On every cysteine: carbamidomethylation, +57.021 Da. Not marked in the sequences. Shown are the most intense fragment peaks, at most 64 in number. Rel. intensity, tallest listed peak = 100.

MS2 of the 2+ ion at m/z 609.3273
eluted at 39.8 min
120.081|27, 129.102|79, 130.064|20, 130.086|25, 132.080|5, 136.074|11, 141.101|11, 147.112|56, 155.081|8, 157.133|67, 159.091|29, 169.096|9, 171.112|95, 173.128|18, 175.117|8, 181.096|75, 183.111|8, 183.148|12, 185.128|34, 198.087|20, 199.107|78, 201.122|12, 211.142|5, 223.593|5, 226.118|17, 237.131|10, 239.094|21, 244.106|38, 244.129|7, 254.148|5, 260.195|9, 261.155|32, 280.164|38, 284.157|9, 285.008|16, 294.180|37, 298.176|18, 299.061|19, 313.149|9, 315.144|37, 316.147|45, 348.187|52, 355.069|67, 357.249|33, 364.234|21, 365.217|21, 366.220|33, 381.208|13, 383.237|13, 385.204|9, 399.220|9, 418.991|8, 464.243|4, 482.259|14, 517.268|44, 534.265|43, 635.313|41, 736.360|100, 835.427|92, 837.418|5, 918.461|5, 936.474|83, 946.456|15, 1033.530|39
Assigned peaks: 129.102 = y1-H2O; 130.086 = y1-NH3; 141.101 = int AP-CO; 147.112 = y1; 157.133 = a2; 159.091 = immonium W; 169.096 = int AP; 171.112 = int PT-CO; 173.128 = int TV-CO; 181.096 = int PT-H2O; 183.111 = int TV-H2O; 185.128 = b2; 199.107 = int PT; 201.122 = int TV; 244.129 = y2-NH3; 261.155 = y2; 280.164 = int PTV-H2O; 298.176 = int PTV; 348.187 = y3; 365.217 = b4-H2O; 399.220 = int PTVT; 517.268 = y9 2+; 534.265 = y4; 635.313 = y5; 736.360 = y6; 835.427 = y7; 918.461 = y8-H2O; 936.474 = y8; 1033.530 = y9
Peptide call: IAPTVTTWSNK, probability 0.99
Chemical formula: C55H88N14O17; Theoretical neutral mass: 1216.6452 Da; Precursor mass error: -4.2 ppm; Share of listed intensity explained: 66%; Taxon: Mus musculus; Measured neutral mass: 1216.640 Da

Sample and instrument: Species sampled: Mus musculus. Conditions of this sample: material: male germ cells; fraction: fraction 5. enzyme=trypsin. Acquired on Q Exactive HF with HCD.